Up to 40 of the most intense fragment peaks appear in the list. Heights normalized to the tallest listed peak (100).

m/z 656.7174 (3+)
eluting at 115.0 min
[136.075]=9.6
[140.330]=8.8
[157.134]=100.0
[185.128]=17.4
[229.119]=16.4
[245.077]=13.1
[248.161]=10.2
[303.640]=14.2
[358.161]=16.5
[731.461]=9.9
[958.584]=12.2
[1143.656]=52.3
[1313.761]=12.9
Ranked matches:
  AIIDELGLGQNILEKITK (good, 90%)
Chemical formula: C88H154N22O28
Calculated mass: 1967.1303 Da
Matched intensity: 89%
Bonds covered: 6 of 17
Neutral mass: 1967.130 Da
Order not shown by the fragments: A1-I2, I3-L6, G7-L8, G9-Q10, N11-I12, L13-I16, T17-K18
Marked peaks: y2 at 248.161 | y6 at 731.461 | y8 at 958.584 | y10 at 1143.656 | y12 at 1313.761 | b2 at 185.128 | a2 at 157.134 | int ID at 229.119 | int DE at 245.077 | int IDE at 358.161

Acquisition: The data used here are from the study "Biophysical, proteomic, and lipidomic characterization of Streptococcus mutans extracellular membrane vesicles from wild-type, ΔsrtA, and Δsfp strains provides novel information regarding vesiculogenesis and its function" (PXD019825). Sample organism: Streptococcus mutans serotype C. The sample: material: cytoplasmic membrane; medium: Terleckyj defined medium; genotype: sfp deletion. The proteins underwent trypsin digestion. For these measurements the instrument was Q Exactive HF.